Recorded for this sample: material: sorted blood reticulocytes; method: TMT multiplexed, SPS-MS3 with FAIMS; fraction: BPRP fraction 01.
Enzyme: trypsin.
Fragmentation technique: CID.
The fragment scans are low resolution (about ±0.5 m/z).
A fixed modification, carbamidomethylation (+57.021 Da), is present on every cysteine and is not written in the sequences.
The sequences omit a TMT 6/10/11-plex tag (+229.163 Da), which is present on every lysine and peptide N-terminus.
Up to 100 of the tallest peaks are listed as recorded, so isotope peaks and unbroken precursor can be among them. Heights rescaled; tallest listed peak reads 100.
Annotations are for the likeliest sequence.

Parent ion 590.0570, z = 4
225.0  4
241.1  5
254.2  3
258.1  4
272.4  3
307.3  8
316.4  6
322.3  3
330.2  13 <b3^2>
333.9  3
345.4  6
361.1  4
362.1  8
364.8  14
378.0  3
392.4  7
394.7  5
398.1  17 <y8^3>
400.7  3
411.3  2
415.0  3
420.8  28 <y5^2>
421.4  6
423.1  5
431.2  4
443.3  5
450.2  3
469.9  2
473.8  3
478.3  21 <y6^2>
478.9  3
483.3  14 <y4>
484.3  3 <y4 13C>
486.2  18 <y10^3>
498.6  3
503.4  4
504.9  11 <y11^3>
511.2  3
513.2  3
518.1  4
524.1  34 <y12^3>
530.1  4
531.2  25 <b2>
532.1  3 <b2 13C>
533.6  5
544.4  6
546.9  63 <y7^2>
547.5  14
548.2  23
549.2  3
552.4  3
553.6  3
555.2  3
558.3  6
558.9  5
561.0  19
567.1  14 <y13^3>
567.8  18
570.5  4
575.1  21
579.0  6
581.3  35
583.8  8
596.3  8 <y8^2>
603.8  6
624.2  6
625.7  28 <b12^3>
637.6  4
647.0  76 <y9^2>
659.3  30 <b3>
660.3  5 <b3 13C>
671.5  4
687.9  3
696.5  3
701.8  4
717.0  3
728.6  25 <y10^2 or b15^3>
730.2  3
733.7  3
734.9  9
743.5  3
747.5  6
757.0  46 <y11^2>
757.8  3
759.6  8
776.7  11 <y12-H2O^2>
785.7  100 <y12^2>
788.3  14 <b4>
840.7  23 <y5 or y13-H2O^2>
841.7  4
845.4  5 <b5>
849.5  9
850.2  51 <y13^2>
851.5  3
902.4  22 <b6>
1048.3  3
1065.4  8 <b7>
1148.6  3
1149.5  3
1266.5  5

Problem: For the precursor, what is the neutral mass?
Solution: In daltons, 2356.199, from (m/z − 1.00728) × 4.

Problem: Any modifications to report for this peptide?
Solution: No, there is none to report.

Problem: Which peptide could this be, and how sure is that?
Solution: DWQEGGYTVHDKPNPR
Reliability: 0.99